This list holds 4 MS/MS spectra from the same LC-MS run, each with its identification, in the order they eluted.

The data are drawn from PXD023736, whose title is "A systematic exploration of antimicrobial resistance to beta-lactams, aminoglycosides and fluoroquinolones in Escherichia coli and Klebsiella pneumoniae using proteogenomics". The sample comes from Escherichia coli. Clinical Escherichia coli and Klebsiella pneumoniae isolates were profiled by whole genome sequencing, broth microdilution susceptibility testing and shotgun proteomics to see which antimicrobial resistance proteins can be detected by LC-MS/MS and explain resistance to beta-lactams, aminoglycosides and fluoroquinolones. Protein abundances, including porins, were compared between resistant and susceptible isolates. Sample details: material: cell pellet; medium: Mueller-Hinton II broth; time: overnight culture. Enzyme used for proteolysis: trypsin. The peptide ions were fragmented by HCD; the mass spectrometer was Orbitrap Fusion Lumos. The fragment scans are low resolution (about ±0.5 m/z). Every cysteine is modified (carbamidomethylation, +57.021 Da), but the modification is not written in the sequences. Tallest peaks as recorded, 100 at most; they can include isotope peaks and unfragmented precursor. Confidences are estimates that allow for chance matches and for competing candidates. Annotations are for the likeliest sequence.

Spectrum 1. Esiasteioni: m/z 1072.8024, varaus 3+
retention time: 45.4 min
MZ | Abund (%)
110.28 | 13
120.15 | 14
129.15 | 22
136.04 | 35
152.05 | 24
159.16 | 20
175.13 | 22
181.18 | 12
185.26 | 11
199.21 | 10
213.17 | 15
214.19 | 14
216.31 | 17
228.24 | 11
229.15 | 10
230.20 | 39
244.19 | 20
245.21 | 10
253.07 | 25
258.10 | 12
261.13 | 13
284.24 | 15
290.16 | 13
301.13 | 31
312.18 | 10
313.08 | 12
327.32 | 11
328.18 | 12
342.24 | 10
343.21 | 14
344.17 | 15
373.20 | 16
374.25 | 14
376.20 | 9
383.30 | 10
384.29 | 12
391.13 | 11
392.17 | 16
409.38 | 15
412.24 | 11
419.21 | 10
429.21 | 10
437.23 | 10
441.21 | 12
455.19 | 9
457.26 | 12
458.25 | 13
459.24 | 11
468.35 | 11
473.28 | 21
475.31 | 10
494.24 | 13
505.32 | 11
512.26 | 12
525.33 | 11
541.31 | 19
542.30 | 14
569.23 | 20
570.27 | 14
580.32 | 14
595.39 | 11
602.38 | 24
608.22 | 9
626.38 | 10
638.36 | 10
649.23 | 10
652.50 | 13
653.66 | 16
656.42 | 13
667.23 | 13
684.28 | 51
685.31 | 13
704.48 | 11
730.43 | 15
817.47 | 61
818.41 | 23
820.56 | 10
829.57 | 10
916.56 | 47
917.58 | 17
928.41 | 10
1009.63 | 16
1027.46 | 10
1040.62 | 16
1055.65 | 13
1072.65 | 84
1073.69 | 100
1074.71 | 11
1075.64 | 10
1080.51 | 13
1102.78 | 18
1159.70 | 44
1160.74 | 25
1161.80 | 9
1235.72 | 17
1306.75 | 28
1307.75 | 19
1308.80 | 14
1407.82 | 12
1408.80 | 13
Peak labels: 120.15 [imm F], 136.04 [imm Y], 159.16 [imm W], 175.13 [y1], 230.20 [b2], 301.13 [b3], 342.24 [y3-NH3], 409.38 [y7++], 473.28 [y4], 569.23 [b5], 580.32 [y10++], 602.38 [y5], 667.23 [b6-NH3], 684.28 [b6], 685.31 [b6 13C], 704.48 [y12++], 730.43 [y6], 817.47 [y7], 818.41 [y7 13C], 916.56 [y8], 917.58 [y8 13C], 928.41 [b8], 1027.46 [b9], 1102.78 [y9], 1159.70 [y10], 1160.74 [y10 13C], 1306.75 [y11], 1307.75 [y11 13C], 1407.82 [y12]
Likeliest peptide: NDAMHDPM[Oxidation]VNESYCETFGWVSKENLAR, 0.99
Elemental formula: C136H202N38O47S3
Precursor error: +3.3 ppm
Bonds covered: 16 of 26
Order taken from the database: N1-D2, M4-H5, P7-M8, N10-E15, N24-A26

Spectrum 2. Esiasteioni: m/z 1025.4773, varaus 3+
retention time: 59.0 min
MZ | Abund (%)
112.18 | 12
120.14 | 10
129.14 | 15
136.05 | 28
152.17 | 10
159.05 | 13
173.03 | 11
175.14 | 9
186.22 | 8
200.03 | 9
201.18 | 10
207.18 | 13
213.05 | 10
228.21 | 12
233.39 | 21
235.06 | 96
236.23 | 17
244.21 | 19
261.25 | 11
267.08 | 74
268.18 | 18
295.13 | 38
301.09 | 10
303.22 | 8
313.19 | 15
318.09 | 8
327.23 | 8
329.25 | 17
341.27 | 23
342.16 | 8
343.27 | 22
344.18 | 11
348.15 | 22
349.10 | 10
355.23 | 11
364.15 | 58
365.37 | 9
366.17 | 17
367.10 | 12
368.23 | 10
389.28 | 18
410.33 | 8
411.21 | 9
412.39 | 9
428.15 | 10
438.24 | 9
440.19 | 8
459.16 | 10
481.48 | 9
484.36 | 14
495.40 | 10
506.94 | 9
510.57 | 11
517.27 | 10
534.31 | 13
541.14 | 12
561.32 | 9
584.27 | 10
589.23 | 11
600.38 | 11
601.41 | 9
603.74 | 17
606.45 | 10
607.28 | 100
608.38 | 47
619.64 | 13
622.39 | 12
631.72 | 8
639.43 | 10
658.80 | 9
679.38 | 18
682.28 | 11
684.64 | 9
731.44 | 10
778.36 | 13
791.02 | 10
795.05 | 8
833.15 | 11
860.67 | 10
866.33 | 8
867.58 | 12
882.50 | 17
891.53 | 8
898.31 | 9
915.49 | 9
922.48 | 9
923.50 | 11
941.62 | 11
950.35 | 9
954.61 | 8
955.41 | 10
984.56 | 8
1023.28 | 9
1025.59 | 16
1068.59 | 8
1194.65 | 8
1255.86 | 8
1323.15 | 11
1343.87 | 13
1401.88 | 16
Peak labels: 129.14 [y1-H2O], 136.05 [imm Y], 159.05 [imm W], 244.21 [y2], 267.08 [a2], 295.13 [b2], 348.15 [b3-H2O], 355.23 [y3-H2O], 366.17 [b3], 495.40 [b4], 607.28 [y5], 608.38 [y5 13C], 795.05 [b15++], 860.67 [b16++], 922.48 [b9], 954.61 [y8], 1068.59 [y9]
Likeliest peptide: MYAEQGGANPDQVLNMTWNYAIPHEPK, 0.90
Elemental formula: C136H200N36O42S2
Precursor error: +1.2 ppm
Bonds covered: 10 of 26
Order taken from the database: M1-Y2, Q5-N9, P10-N15, T17-W18, Y20-I22, P23-E25, P26-K27

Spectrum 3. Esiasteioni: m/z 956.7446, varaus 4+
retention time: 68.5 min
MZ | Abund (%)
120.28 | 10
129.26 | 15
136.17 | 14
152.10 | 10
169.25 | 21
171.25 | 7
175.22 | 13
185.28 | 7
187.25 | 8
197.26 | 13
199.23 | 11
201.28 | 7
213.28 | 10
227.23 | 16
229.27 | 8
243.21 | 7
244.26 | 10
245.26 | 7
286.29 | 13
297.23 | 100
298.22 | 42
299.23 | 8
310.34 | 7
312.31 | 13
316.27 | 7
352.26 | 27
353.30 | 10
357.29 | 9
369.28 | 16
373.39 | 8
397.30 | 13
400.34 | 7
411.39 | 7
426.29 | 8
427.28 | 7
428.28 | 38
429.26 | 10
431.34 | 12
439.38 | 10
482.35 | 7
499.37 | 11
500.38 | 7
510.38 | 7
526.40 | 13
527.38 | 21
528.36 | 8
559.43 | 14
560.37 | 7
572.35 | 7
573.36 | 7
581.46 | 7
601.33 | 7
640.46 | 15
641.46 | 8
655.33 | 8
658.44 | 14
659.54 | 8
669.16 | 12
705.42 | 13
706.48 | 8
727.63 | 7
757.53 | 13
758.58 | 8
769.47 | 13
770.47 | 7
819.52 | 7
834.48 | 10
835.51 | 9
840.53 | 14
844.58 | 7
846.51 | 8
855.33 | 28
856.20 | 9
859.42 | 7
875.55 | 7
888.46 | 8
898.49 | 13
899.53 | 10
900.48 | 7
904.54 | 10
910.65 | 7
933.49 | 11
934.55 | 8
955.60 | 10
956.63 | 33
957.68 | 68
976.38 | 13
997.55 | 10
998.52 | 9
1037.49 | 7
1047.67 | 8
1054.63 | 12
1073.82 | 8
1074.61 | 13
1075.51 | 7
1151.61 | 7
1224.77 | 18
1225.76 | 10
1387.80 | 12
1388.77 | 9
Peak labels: 120.28 [imm F], 129.26 [y1-H2O], 136.17 [imm Y], 169.25 [b2], 187.25 [y3++], 243.21 [y2-NH3], 297.23 [b3], 373.39 [y3], 400.34 [a4], 428.28 [b4], 429.26 [b4 13C], 439.38 [y7++], 499.37 [a5], 527.38 [b5], 528.36 [b5 13C], 727.63 [y12++], 855.33 [y15++], 976.38 [y17++]
Likeliest peptide: [Gln->pyro-Glu]-QGQMVPAFDKVVFSCPVLEPTGPLHTQFGYHIIK, 0.90
Elemental formula: C178H267N43O47S2
Precursor error: +5.9 ppm
Bonds covered: 9 of 33
Order taken from the database: Q1-G2, P6-V17, L18-E19, P20-G22, P23-Q27, F28-H31, I32-K34

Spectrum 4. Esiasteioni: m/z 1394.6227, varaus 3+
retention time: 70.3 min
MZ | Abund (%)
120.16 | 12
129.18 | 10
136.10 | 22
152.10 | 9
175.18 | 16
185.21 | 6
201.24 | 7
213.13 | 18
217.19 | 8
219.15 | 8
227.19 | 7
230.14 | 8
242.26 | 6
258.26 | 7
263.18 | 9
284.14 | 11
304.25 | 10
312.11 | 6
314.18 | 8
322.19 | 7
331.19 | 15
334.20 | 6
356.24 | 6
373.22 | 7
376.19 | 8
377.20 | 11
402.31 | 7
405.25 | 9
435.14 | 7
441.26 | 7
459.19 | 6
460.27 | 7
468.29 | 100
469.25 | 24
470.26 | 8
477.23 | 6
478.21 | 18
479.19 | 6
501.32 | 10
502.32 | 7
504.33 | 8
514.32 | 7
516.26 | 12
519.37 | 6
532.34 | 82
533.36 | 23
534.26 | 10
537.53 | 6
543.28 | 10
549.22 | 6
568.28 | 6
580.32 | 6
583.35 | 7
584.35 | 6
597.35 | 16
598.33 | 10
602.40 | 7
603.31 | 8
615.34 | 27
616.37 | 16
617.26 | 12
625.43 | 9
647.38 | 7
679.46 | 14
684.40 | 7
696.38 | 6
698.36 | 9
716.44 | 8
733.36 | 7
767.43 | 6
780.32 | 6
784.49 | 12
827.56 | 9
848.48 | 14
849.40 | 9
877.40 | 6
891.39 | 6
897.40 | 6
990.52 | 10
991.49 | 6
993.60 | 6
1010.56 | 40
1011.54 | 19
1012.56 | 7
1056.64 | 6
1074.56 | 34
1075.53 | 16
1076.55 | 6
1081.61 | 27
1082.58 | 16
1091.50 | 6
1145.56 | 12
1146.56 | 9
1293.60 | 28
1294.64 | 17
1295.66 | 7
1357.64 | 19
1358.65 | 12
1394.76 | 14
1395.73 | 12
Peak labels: 120.16 [imm F], 136.10 [imm Y], 175.18 [y1], 201.24 [b2], 230.14 [a3], 258.26 [b3], 304.25 [y2-H2O], 322.19 [y2], 373.22 [b4], 435.14 [y3], 501.32 [b5], 514.32 [y4-H2O], 532.34 [y4], 533.36 [y4 13C], 597.35 [b6-H2O], 615.34 [b6], 625.43 [b12++], 647.38 [y5], 679.46 [y12++], 684.40 [a7], 827.56 [b8], 848.48 [y7], 849.40 [y7 13C], 990.52 [b9], 991.49 [b9 13C], 1074.56 [y9], 1075.53 [y9 13C], 1091.50 [b10], 1145.56 [y10], 1146.56 [y10 13C], 1357.64 [y12], 1358.65 [y12 13C]
Likeliest peptide: VTGDKNPDYTGTYVFTNDFAALMSDTPDAPESNDPLM[Oxidation]R, 0.99
Elemental formula: C180H269N45O66S2
Precursor error: -1.3 ppm
Bonds covered: 18 of 37
Order taken from the database: V1-T2, P7-D8, G11-T12, Y13-T26, P27-D28, P30-E31, S32-N33